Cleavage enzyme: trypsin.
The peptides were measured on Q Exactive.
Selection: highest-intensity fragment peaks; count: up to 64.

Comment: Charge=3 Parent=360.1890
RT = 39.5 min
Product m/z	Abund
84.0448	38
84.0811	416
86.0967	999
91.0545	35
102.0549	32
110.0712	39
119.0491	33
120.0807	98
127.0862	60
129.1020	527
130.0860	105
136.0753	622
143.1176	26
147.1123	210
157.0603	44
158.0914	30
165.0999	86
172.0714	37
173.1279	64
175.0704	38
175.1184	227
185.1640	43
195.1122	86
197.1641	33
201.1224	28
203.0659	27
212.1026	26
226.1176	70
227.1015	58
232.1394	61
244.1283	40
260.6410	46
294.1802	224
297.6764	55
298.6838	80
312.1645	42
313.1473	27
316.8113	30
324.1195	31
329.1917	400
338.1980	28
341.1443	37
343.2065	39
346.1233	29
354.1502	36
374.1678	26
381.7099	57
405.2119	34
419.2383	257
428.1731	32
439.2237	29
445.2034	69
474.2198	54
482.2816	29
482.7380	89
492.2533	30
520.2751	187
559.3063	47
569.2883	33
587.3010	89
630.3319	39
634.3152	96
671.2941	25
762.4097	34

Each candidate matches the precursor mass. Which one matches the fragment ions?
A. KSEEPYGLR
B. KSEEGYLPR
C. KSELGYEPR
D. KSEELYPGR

D: KSEELYPGR. Tally of matched b and y ions: 2 for A, 2 for B, 1 for C and 7 for D.

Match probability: 90%
Runners-up: LSDKNPEFK via the M+1 peak (5%)
Assigned peaks for the first candidate: 86.0967 L/I immonium; 136.0753 Y immonium; 84.0811 K-NH3 immonium; 329.1917 y3; 175.1184 y1; 587.3010 b5; 165.0999 y3++; 232.1394 y2; 474.2198 b4; 559.3063 a5; 312.1645 y3-NH3; 84.0448 E-H2O immonium; 569.2883 b5-H2O; 102.0549 E immonium; 158.0914 y1-NH3; 492.2533 y4; 346.1233 int SEE